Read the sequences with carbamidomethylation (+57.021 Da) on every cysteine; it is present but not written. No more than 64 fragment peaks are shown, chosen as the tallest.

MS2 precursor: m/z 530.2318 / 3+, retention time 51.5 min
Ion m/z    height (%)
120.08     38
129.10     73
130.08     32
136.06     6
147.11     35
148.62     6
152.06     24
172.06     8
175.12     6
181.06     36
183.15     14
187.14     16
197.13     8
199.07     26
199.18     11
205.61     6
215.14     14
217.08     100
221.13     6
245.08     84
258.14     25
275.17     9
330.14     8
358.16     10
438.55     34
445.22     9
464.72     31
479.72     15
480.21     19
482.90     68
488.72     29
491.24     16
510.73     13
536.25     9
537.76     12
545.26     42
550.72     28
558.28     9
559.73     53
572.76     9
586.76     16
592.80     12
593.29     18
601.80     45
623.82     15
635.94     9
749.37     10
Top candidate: not identified

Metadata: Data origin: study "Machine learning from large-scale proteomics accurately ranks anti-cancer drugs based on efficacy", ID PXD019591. Sample species: Homo sapiens. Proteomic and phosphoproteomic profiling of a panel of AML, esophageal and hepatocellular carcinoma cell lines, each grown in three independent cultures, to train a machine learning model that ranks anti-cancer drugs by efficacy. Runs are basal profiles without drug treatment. Sample conditions: material: cancer cell line. Protein cleavage by trypsin. The spectra were recorded on Q Exactive Plus.